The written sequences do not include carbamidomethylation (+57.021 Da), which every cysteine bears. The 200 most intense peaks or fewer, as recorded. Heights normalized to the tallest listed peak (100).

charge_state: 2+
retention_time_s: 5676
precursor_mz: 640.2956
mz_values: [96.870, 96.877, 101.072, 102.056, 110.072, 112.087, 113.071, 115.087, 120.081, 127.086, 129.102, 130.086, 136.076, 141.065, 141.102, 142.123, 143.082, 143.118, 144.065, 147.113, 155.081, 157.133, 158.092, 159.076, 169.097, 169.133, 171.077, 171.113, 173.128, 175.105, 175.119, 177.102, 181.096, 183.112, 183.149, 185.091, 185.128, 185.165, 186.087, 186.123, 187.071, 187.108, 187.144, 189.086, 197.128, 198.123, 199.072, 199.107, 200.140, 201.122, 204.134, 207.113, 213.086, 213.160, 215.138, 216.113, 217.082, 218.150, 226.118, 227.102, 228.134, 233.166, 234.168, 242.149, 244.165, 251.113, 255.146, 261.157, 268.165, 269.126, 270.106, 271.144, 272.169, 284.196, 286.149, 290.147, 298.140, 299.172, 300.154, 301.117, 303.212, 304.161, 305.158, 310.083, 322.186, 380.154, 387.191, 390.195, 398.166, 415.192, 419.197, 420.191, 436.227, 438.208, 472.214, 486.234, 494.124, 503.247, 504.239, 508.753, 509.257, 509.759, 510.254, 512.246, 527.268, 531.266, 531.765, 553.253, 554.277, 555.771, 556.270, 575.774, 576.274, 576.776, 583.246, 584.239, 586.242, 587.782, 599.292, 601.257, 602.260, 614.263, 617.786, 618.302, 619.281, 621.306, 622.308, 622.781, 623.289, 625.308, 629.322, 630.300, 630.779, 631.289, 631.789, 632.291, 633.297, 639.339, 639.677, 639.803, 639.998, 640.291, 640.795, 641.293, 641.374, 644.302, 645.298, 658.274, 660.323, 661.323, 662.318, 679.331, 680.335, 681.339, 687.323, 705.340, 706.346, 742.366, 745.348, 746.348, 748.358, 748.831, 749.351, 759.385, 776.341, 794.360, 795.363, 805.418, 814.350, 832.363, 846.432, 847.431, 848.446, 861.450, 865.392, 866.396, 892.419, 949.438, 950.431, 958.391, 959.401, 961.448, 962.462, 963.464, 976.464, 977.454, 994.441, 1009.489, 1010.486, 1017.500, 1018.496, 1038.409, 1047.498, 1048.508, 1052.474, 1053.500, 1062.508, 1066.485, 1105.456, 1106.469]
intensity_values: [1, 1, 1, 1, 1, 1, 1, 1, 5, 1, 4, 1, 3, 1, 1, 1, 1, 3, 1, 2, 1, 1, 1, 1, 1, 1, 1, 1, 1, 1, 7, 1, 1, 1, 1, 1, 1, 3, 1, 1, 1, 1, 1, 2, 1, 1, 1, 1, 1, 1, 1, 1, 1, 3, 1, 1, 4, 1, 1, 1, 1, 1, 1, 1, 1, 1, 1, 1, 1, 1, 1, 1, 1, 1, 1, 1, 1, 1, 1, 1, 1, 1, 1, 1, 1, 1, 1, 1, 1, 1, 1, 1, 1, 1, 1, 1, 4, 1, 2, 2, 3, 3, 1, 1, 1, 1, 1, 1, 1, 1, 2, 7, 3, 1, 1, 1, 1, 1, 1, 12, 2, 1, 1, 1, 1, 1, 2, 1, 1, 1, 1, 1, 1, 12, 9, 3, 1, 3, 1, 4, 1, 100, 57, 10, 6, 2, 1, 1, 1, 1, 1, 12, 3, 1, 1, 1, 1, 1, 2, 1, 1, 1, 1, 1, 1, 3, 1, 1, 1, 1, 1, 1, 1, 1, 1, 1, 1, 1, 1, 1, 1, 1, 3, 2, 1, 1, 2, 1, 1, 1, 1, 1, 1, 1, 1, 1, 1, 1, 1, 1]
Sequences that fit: {"EREAN[Deamidated]GWNFR": 0.99}
Monoisotopic mass: 1278.5741 Da | Precursor mass error: +2.0 ppm | Bonds covered: 9 of 9 | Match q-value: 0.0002 | Precursor neutral mass: 1278.577 Da | Order not shown by the fragments: none
Peak assignments: 102.056 is a1, 112.087 is imm. R-17, 120.081 is imm. F, 158.092 is y1-17, 159.076 is internal AN[Deamidated]-28, 175.119 is y1, 187.071 is internal AN[Deamidated], 269.126 is b2-17, 286.149 is b2, 305.158 is y2-17, 322.186 is y2, 387.191 is a3, 398.166 is b3-17, 415.192 is b3, 419.197 is y3-17, 436.227 is y3, 472.214 is internal REAN[Deamidated], 486.234 is b4, 575.774 is y9^2, 576.274 is y9^2 M+1, 576.776 is y9^2 M+2, 583.246 is b5-18, 584.239 is b5-17, 601.257 is b5, 602.260 is b5 M+1, 622.308 is y4, 631.289 is p-18^2, 631.789 is p-18^2 M+1, 632.291 is p-18^2 M+2, 640.291 is p^2, 640.795 is p^2 M+1, 641.293 is p^2 M+2, 658.274 is b6, 679.331 is y5, 680.335 is y5 M+1, 681.339 is y5 M+2, 794.360 is y6, 795.363 is y6 M+1, 865.392 is y7, 866.396 is y7 M+1, 958.391 is b8, 959.401 is b8 M+1, 994.441 is y8, 1105.456 is b9, 1106.469 is b9 M+1

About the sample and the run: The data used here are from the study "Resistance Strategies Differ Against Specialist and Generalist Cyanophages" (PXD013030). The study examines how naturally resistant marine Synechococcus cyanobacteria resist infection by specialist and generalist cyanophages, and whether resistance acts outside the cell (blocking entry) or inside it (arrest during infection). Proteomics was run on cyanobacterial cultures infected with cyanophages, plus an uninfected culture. Sample details: organism: Synechococcus; treatment: cyanophage infection. The enzyme used for digestion was trypsin. The spectra come from Q Exactive, and fragmentation was by HCD.